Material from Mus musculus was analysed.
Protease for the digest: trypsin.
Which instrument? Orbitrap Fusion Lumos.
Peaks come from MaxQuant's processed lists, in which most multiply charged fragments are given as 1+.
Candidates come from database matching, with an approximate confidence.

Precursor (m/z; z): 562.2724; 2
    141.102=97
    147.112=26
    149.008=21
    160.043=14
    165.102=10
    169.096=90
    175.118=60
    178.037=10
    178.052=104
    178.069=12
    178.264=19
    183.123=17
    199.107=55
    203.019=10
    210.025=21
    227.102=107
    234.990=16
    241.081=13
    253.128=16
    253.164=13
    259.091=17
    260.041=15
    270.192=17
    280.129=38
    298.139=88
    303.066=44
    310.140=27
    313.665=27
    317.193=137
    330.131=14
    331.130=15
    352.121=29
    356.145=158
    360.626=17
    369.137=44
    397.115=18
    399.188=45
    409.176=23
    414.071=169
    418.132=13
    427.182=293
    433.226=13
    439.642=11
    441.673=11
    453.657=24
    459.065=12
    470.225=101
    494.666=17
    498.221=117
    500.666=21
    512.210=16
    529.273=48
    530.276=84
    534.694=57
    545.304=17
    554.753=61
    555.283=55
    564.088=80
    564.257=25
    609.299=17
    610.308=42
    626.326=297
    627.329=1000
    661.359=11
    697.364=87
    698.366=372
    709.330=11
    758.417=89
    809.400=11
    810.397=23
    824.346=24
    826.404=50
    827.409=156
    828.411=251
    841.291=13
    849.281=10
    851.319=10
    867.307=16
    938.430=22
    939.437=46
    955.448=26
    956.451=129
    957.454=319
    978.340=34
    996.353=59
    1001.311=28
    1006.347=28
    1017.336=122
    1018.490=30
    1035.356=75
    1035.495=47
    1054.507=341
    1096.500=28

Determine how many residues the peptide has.
The peptide has 11 residues.

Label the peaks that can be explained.
141.102 → a2
169.096 → b2
175.118 → y1
280.129 → b3-H2O
298.139 → b3
310.140 → int. PPD
313.665 → y6(2+)
317.193 → y3
330.131 → int. EEA
356.145 → int. PEE
399.188 → a4
409.176 → b4-H2O
427.182 → b4
470.225 → a5
498.221 → b5
529.273 → y5
609.299 → y6-NH3
626.326 → y6
697.364 → y7
826.404 → y8
938.430 → y9-NH3
955.448 → y9

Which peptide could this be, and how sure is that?
APEEAPPDAAR (99%)

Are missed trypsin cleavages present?
No, none.

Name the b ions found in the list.
b2, b3, b4 and b5.

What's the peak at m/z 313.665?
The m/z 313.665 peak is y6(2+), meaning the last 6 residues (PPDAAR), charge 2+.

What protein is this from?
Protein lin-28 homolog A (Lin28a, Q8K3Y3), residues 20 to 30.